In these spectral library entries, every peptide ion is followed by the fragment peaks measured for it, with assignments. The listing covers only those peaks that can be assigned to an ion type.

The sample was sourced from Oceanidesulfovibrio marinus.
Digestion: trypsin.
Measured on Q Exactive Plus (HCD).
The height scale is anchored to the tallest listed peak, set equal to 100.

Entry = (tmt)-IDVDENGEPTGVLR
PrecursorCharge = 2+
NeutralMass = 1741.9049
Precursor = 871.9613
- 157.108 (5) (y1-H2O)
- 158.092 (6) (y1-NH3)
- 175.119 (62) (y1)
- 199.108 (3) (int. PT)
- 230.170 (59) (intact tag)
- 238.118 (7) (int. PTG-H2O)
- 256.128 (8) (int. PTG)
- 271.176 (16) (y2-NH3)
- 288.202 (9) (y2)
- 315.259 (27) (a1)
- 343.253 (52) (b1)
- 355.197 (11) (int. PTGV)
- 427.267 (3) (y4-NH3)
- 444.292 (7) (y4)
- 458.280 (100) (b2)
- 468.281 (6) (int. PTGVL)
- 529.356 (4) (a3)
- 557.348 (18) (b3)
- 625.366 (13) (y6-NH3)
- 642.393 (81) (y6)
- 672.375 (71) (b4)
- 771.434 (5) (y7)
- 801.417 (18) (b5)
- 828.459 (9) (y8)
- 862.956 (21) (parent-H2O++)
- 863.451 (34) (parent-NH3++)
- 915.457 (11) (b6)
- 942.500 (16) (y9)
- 1053.534 (4) (y10-H2O)
- 1071.542 (45) (y10)
- 1101.526 (66) (b8)
- 1186.569 (16) (y11)
- 1285.638 (33) (y12)
- 1356.638 (4) (b11)
- 1400.666 (29) (y13)
- 1455.712 (7) (b12)
- 1568.795 (10) (b13)
Certainty: almost certain, 99%

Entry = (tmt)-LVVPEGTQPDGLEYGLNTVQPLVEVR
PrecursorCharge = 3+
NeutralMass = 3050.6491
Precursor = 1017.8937
- 101.071 (5) (immonium Q)
- 136.076 (5) (immonium Y)
- 175.119 (18) (y1)
- 211.144 (4) (int. PL)
- 213.087 (4) (int. PD)
- 216.098 (8) (int. NT)
- 227.102 (6) (int. PE)
- 230.170 (4) (intact tag)
- 270.108 (18) (int. PDG)
- 274.187 (23) (y2)
- 284.124 (4) (int. PEG)
- 343.254 (9) (b1)
- 383.192 (13) (int. VPEG)
- 386.201 (3) (y3-NH3)
- 403.229 (33) (y3)
- 442.322 (28) (b2)
- 448.218 (3) (int. YGLN)
- 502.298 (7) (y4)
- 512.235 (27) (int. PDGLE)
- 513.395 (4) (a3)
- 541.390 (100) (b3)
- 675.298 (7) (int. PDGLEY)
- 712.434 (65) (y6)
- 767.486 (14) (b5)
- 822.481 (3) (y7-H2O)
- 823.468 (6) (y7-NH3)
- 824.512 (8) (b6)
- 840.493 (32) (y7)
- 907.545 (4) (b7-H2O)
- 925.555 (14) (b7)
- 939.562 (14) (y8)
- 991.023 (4) (y18-H2O++)
- 991.518 (5) (y18-NH3++)
- 1000.028 (16) (y18++)
- 1000.529 (22) (y18++ isotope)
- 1025.620 (7) (a8)
- 1035.605 (11) (b8-H2O)
- 1040.610 (11) (y9)
- 1053.614 (67) (b8)
- 1137.632 (3) (y10-NH3)
- 1154.653 (18) (y10)
- 1267.731 (5) (y11)
- 1324.755 (17) (y12)
- 1487.823 (8) (y13)
- 1488.822 (8) (y13 isotope)
- 1564.843 (4) (b13)
- 1616.865 (4) (y14)
Certainty: almost certain, 99%

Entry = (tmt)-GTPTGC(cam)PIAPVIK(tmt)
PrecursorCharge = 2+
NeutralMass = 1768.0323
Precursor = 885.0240
- 157.133 (6) (int. IA-CO)
- 185.128 (17) (int. IA)
- 230.169 (72) (intact tag)
- 287.190 (14) (b1)
- 360.243 (17) (a2)
- 376.274 (100) (y1)
- 388.238 (70) (b2)
- 416.157 (5) (int. PTGC(cam))
- 489.358 (32) (y2)
- 586.336 (12) (b4)
- 643.359 (8) (b5)
- 685.479 (81) (y4)
- 691.405 (6) (y11++)
- 691.909 (8) (y11++ isotope)
- 756.516 (31) (y5)
- 775.392 (13) (a6)
- 803.389 (40) (b6)
- 876.021 (19) (parent-H2O++)
- 966.653 (33) (y7)
- 985.533 (7) (a8)
- 1013.528 (19) (b8)
- 1084.561 (33) (b9)
- 1280.688 (9) (b11)
- 1381.805 (21) (y11)
- 1393.769 (9) (b12)
Certainty: almost certain, 99%

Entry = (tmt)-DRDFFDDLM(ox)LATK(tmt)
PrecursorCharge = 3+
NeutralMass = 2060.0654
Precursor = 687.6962
- 120.081 (25) (immonium F)
- 230.170 (64) (intact tag)
- 308.666 (16) (b3++)
- 376.275 (100) (y1)
- 477.323 (35) (y2)
- 513.247 (33) (b6++)
- 548.360 (33) (y3)
- 570.761 (67) (b7++)
- 627.304 (17) (b8++)
- 661.444 (20) (y4)
- 666.364 (64) (parent-CH4SO+++)
- 700.821 (22) (b9++)
- 744.484 (8) (y5-CH4SO)
- 857.565 (8) (y6-CH4SO)
Certainty: almost certain, 99%